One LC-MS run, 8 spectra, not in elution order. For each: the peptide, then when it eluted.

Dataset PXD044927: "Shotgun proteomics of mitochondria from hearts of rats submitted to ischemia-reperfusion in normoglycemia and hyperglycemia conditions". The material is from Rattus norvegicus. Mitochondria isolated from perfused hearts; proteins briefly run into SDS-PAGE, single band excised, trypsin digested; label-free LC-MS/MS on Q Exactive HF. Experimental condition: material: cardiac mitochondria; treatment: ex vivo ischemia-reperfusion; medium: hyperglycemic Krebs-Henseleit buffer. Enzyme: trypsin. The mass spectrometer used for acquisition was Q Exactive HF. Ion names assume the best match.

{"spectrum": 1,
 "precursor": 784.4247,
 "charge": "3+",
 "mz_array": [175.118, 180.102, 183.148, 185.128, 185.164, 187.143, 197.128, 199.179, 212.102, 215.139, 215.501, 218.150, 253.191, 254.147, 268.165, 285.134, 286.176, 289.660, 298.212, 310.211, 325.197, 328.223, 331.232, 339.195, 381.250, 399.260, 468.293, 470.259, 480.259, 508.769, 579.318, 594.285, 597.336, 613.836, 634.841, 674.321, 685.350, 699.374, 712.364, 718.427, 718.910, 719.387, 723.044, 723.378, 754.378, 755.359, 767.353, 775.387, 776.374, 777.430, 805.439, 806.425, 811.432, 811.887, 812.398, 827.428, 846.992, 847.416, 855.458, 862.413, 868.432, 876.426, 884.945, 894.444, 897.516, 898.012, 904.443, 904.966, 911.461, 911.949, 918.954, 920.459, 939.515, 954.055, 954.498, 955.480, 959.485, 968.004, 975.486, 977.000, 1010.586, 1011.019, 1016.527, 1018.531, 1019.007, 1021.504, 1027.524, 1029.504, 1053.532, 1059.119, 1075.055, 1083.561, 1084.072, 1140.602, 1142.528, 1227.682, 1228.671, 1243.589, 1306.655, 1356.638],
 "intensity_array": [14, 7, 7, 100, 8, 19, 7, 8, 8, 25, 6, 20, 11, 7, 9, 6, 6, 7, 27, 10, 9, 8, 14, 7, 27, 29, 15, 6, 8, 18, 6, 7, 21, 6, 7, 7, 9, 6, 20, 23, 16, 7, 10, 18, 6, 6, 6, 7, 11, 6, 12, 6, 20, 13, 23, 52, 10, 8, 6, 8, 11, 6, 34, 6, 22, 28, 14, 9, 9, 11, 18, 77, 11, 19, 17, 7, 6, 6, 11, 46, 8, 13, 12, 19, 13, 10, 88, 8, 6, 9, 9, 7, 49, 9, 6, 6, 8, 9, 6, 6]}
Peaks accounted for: 218.150 = y2, 331.232 = y3, 468.293 = y4, 597.336 = y5, 712.364 = y6, 811.432 = y7, 939.515 = y8, 470.259 = y8 2+, 634.841 = y11 2+, 827.428 = y15 2+, 884.945 = y16 2+, 920.459 = y17 2+, 977.000 = y18 2+, 1027.524 = y19 2+, 685.350 = y19 3+, 1084.072 = y20 2+, 723.044 = y20 3+, 1140.602 = y21 2+, 185.128 = b2, 298.212 = b3, 399.260 = b4, 1083.561 = b11, 1011.019 = b19 2+, 579.318 = y5-H2O, 876.426 = y16-NH3 2+, 911.461 = y17-H2O 2+, 911.949 = y17-NH3 2+, 968.004 = y18-H2O 2+, 1018.531 = y19-H2O 2+, 1019.007 = y19-NH3 2+, 1075.055 = y20-H2O 2+, 381.250 = b4-H2O, 187.143 = internal-LT-CO, 197.128 = internal-LT-H2O, 215.139 = internal-LT, 268.165 = internal-TLA-H2O, 286.176 = internal-TLA, 310.211 = internal-LLT-H2O, 328.223 = internal-LLT, 723.378 = y20 3+ iso1
Call: ALLTLADGGRDESLKVDEHLAK (almost certain, 99%)
tR = 47.5 min

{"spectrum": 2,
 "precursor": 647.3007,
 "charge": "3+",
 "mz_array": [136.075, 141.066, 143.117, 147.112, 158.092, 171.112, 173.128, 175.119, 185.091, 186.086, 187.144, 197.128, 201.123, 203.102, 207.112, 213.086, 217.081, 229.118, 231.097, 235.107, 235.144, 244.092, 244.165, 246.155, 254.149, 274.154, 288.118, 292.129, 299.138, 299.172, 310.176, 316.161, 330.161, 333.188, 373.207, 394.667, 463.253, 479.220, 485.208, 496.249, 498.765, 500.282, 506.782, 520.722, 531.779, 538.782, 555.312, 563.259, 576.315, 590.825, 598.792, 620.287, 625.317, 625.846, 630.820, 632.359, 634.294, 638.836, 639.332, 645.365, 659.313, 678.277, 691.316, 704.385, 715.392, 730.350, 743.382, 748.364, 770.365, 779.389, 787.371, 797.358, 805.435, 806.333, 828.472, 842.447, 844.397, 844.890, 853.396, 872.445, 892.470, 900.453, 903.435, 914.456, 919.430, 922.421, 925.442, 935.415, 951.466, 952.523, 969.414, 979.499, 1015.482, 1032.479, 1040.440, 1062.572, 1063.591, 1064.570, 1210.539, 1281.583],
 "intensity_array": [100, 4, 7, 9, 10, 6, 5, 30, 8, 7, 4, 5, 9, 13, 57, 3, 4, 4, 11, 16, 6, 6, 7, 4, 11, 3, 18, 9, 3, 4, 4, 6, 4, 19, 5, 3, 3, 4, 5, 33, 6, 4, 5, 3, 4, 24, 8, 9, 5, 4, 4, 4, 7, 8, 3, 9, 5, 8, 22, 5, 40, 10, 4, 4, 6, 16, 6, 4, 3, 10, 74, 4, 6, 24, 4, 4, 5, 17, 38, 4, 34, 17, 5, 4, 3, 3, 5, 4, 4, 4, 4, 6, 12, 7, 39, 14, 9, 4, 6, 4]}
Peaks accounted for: 175.119 = y1, 246.155 = y2, 333.188 = y3, 496.249 = y4, 659.313 = y5, 330.161 = y5 2+, 730.350 = y6, 787.371 = y7, 900.453 = y8, 1015.482 = y9, 853.396 = y14 2+, 235.107 = b2, 634.294 = b5, 797.358 = b6, 1040.440 = b8, 520.722 = b8 2+, 1210.539 = b10, 1281.583 = b11, 158.092 = y1-NH3, 316.161 = y3-NH3, 479.220 = y4-NH3, 844.397 = y14-H2O 2+, 844.890 = y14-NH3 2+, 207.112 = a2, 143.117 = internal-LG-CO, 171.112 = internal-LG, 201.123 = internal-DL-CO, 229.118 = internal-DL, 244.092 = internal-QD, 292.129 = internal-YQ, 563.259 = internal-YQDR, 136.075 = imm Y
Call: AYQDRYQDLGAYYSAR (almost certain, 99%)
tR = 44.6 min

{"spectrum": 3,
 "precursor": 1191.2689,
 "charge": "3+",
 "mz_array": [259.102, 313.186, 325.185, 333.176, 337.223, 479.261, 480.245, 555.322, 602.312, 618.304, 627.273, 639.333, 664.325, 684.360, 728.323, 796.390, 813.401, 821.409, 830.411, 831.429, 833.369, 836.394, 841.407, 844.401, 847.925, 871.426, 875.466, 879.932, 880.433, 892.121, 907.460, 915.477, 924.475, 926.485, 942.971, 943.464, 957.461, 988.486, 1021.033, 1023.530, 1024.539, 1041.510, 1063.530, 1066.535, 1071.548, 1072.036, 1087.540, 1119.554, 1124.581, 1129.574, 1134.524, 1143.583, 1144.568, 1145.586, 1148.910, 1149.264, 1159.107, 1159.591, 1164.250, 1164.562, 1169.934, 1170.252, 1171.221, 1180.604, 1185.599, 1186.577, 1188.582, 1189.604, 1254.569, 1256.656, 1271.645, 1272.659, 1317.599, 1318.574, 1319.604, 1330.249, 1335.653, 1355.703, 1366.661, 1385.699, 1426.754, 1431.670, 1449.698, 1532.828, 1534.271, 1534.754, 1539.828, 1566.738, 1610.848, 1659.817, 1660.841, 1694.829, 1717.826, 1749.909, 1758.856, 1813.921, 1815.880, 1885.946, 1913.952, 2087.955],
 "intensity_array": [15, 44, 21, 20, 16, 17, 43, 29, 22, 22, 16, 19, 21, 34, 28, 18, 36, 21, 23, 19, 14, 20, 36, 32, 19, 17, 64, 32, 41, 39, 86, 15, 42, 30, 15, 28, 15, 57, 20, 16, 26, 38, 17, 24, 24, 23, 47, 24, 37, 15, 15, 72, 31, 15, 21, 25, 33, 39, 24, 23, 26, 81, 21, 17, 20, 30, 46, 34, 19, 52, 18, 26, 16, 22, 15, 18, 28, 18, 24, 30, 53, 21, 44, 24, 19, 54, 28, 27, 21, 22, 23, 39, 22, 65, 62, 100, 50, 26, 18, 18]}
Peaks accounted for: 333.176 = y3, 480.245 = y4, 627.273 = y5, 728.323 = y6, 841.407 = y7, 988.486 = y8, 1087.540 = y9, 1188.582 = y10, 1335.653 = y11, 1449.698 = y12, 1659.817 = y14, 830.411 = y14 2+, 1813.921 = y16, 907.460 = y16 2+, 942.971 = y17 2+, 1071.548 = y19 2+, 313.186 = b3, 555.322 = b5, 684.360 = b6, 813.401 = b7, 926.485 = b8, 1041.510 = b9, 1317.599 = b11, 844.401 = b14 2+, 1758.856 = b15, 879.932 = b15 2+, 664.325 = y6-CH4SO, 924.475 = y8-CH4SO, 1385.699 = y12-CH4SO, 1431.670 = y12-H2O, 821.409 = y14-H2O 2+, 1749.909 = y16-CH4SO, 1119.554 = y20-NH3 2+, 796.390 = b7-NH3, 1023.530 = b9-H2O, 871.426 = b15-NH3 2+, 1185.599 = parent-NH3 3+, 325.185 = internal-PIN, 479.261 = internal-PGPIN, 880.433 = b15 2+ iso1
Call: VNVKNEEIDEM(ox)IKEAPGPINFTVFLTM(ox)FGEK (highly likely, 90%)
tR = 82.0 min

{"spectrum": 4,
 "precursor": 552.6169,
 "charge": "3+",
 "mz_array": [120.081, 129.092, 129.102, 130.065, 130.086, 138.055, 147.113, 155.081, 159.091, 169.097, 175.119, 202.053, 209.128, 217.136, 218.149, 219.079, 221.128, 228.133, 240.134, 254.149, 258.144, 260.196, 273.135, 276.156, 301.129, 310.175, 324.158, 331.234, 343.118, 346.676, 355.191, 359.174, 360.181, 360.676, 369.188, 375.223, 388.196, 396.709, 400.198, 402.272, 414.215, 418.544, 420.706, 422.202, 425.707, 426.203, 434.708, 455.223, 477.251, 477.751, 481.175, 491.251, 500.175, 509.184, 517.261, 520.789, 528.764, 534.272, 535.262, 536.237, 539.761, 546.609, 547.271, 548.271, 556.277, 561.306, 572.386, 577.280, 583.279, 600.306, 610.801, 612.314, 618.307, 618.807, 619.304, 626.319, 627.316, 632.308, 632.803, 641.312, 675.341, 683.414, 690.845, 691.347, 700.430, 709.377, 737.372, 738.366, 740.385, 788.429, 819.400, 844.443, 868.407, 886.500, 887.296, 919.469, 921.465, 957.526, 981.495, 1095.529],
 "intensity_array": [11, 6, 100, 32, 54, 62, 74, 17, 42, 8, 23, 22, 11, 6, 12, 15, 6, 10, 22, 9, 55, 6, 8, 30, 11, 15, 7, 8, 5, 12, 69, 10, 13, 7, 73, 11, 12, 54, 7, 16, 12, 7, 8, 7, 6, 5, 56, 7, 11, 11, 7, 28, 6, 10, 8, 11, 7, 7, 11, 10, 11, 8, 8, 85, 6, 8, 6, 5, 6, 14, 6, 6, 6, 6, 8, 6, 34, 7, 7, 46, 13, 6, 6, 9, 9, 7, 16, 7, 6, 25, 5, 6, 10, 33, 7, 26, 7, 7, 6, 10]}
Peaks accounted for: 147.113 = y1, 276.156 = y2, 375.223 = y3, 561.306 = y4, 675.341 = y5, 788.429 = y6, 919.469 = y7, 528.764 = y8 2+, 600.306 = b5, 737.372 = b6, 369.188 = b6 2+, 868.407 = b7, 434.708 = b7 2+, 981.495 = b8, 491.251 = b8 2+, 1095.529 = b9, 548.271 = b9 2+, 641.312 = b10 2+, 690.845 = b11 2+, 129.102 = y1-H2O, 130.086 = y1-NH3, 258.144 = y2-H2O, 583.279 = b5-NH3, 360.181 = b6-H2O 2+, 360.676 = b6-NH3 2+, 425.707 = b7-H2O 2+, 539.761 = b9-NH3 2+, 632.308 = b10-H2O 2+, 632.803 = b10-NH3 2+, 709.377 = a6, 546.609 = parent-H2O 3+, 228.133 = internal-IN, 273.135 = internal-NW-CO, 301.129 = internal-NW, 359.174 = internal-MIN, 400.198 = internal-NWV, 414.215 = internal-INW, 159.091 = imm W, 691.347 = b11 2+ iso1
Call: RKEGEHMINWVEK (almost certain, 99%)
tR = 21.9 min

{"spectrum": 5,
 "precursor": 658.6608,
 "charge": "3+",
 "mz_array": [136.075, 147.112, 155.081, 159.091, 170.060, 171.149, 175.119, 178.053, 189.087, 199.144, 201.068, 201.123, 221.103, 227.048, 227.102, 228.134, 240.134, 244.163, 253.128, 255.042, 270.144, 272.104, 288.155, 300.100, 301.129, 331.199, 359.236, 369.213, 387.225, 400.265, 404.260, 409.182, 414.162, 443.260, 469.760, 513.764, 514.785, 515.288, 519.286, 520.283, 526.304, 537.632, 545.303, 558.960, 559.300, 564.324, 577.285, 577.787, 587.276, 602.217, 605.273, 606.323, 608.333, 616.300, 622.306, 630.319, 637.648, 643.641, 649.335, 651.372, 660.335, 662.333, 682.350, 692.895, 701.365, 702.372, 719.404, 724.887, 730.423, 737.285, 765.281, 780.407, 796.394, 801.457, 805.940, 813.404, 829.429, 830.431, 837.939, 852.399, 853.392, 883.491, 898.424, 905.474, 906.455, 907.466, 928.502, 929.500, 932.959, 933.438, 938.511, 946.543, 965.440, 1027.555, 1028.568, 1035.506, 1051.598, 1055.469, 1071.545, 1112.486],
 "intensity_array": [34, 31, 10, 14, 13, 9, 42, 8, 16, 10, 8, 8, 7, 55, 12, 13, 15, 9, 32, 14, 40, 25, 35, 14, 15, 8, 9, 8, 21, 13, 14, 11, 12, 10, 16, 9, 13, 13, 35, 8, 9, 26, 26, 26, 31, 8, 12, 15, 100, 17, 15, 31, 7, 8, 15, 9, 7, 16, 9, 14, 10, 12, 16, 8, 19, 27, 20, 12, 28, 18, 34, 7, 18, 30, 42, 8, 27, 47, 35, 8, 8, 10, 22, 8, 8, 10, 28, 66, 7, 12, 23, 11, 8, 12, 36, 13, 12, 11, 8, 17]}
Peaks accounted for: 175.119 = y1, 359.236 = y3, 545.303 = y5, 730.423 = y7, 801.457 = y8, 938.511 = y9, 469.760 = y9 2+, 1051.598 = y10, 526.304 = y10 2+, 651.372 = y12 2+, 724.887 = y13 2+, 837.939 = y15 2+, 558.960 = y15 3+, 300.100 = b2, 692.895 = y13-CH4SO 2+, 780.407 = y14-H2O 2+, 805.940 = y15-CH4SO 2+, 829.429 = y15-NH3 2+, 201.068 = a1, 272.104 = a2
Call: C(nem)APEM(ox)HLIHAGKGEAIR (almost certain, 99%)
tR = 33.6 min

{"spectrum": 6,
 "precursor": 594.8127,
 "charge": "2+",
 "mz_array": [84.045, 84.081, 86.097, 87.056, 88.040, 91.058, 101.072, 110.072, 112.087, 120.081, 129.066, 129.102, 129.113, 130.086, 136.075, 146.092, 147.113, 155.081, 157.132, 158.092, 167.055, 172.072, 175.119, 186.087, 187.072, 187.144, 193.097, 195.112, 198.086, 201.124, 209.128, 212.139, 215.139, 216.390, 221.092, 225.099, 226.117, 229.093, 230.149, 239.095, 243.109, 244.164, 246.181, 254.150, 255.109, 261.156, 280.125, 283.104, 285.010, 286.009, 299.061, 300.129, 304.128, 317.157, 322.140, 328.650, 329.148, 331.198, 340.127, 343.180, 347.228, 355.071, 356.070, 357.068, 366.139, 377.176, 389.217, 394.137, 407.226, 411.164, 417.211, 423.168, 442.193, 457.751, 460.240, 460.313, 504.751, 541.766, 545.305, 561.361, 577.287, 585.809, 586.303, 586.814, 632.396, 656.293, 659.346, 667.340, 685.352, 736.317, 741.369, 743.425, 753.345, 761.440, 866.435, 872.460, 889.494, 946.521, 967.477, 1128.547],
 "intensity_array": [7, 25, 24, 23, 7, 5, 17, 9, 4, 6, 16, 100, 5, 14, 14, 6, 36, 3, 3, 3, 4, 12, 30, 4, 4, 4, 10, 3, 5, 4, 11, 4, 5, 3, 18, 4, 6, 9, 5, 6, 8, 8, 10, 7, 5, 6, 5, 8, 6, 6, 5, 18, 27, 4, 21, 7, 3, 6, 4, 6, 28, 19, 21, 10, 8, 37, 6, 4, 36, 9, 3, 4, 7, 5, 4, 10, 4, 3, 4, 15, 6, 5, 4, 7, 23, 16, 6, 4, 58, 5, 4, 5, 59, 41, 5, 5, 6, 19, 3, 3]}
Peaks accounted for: 147.113 = y1, 246.181 = y2, 347.228 = y3, 460.313 = y4, 561.361 = y5, 632.396 = y6, 761.440 = y7, 889.494 = y8, 946.521 = y9, 129.066 = b2, 243.109 = b3, 300.129 = b4, 129.102 = y1-H2O, 130.086 = y1-NH3, 743.425 = y7-H2O, 225.099 = b3-H2O, 283.104 = b4-NH3, 411.164 = b5-NH3, 101.072 = a2, 585.809 = parent-H2O 2+, 586.303 = parent-NH3 2+, 229.093 = internal-GNG, 329.148 = internal-QEA, 84.045 = imm E-H2O, 84.081 = imm K-NH3, 86.097 = imm L/I, 87.056 = imm N
Call: AGNGQEATITVK (almost certain, 99%)
tR = 18.9 min

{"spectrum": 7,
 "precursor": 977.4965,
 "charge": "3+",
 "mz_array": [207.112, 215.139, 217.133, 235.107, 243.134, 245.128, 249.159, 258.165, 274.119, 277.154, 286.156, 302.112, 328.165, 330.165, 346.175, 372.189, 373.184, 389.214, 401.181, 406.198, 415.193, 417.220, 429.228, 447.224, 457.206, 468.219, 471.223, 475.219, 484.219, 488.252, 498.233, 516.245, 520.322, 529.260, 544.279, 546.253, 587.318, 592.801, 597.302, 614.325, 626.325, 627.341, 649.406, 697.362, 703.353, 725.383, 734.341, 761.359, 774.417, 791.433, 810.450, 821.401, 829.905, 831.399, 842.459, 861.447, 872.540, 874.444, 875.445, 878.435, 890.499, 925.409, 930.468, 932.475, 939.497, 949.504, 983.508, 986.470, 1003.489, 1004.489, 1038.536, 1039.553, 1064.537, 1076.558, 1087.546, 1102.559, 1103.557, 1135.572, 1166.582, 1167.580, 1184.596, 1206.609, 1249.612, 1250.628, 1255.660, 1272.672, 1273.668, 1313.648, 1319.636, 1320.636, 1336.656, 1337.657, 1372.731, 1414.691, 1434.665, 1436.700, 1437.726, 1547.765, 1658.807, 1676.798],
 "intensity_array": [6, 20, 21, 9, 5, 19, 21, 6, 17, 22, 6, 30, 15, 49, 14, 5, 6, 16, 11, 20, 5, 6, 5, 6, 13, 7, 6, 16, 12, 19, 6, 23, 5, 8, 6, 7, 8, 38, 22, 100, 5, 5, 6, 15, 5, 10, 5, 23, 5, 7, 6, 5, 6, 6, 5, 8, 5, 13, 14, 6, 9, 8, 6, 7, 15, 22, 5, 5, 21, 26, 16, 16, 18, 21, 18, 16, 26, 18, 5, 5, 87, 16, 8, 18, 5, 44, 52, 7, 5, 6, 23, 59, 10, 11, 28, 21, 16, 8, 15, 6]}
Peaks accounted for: 627.341 = y5, 774.417 = y6, 861.447 = y7, 1087.546 = y9, 544.279 = y9 2+, 1184.596 = y10, 592.801 = y10 2+, 1313.648 = y11, 1414.691 = y12, 1658.807 = y14, 829.905 = y14 2+, 235.107 = b2, 791.433 = b7, 890.499 = b8, 1076.558 = b10, 587.318 = b11 2+, 1272.672 = b12, 277.154 = y4-NH3 2+, 1166.582 = y10-H2O, 1167.580 = y10-NH3, 821.401 = y14-NH3 2+, 417.220 = b4-H2O, 1255.660 = b12-NH3, 207.112 = a2, 328.165 = internal-PFT-H2O, 346.175 = internal-PFT, 475.219 = internal-PFTE, 1273.668 = b12 iso1
Call: YASLLKDVGEPVPFTEPPESFGFYIK (almost certain, 99%)
Another precursor seems to contribute: TIDWVSFVEIM(ox)PQNQK, charge 2, m/z 975.98; its peaks: 215.139 = b2, 330.165 = b3, 389.214 = y3, 516.245 = b4, 614.325 = y5, 761.359 = y6, 874.444 = y7, 1003.489 = y8, 1102.559 = y9, 1336.656 = y11, 1676.798 = b14
tR = 82.7 min

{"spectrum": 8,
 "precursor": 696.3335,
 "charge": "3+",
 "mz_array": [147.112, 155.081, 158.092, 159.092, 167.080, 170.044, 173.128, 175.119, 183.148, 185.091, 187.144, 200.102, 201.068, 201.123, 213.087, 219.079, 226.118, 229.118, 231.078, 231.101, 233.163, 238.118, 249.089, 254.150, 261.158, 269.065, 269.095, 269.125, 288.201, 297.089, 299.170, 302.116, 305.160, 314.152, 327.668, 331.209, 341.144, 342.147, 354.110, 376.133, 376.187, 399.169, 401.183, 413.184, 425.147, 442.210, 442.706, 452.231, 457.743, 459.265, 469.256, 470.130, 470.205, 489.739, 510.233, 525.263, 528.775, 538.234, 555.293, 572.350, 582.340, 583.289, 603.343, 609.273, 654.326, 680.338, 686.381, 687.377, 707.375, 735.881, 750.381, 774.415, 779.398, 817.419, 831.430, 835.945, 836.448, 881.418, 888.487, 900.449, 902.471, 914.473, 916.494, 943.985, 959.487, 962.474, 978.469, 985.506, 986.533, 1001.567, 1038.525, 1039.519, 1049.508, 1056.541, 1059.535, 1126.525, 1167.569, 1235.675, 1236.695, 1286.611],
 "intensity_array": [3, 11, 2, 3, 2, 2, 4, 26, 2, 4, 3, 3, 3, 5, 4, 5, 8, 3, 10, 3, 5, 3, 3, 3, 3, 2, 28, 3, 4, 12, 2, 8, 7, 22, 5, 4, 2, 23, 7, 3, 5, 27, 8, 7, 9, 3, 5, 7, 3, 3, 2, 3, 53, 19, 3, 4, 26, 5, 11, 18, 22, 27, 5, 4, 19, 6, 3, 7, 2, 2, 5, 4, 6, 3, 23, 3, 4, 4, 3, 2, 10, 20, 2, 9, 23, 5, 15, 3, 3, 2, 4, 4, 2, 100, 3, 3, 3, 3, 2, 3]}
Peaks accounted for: 175.119 = y1, 331.209 = y3, 459.265 = y4, 572.350 = y5, 687.377 = y6, 774.415 = y7, 831.430 = y8, 902.471 = y9, 959.487 = y10, 1056.541 = y11, 528.775 = y11 2+, 342.147 = b2, 399.169 = b3, 470.205 = b4, 583.289 = b5, 654.326 = b6, 158.092 = y1-NH3, 1038.525 = y11-H2O, 1039.519 = y11-NH3, 1167.569 = y12-H2O, 201.068 = a1, 314.152 = a2, 442.210 = a4, 555.293 = a5, 155.081 = internal-PG, 201.123 = internal-DL-CO, 219.079 = internal-AM(ox), 226.118 = internal-PGA, 229.118 = internal-DL, 231.078 = internal-M(ox)T-H2O, 249.089 = internal-M(ox)T, 299.170 = internal-LQG
Call: C(nem)IGAIAM(ox)TEPGAGSDLQGVR (almost certain, 99%)
tR = 80.2 min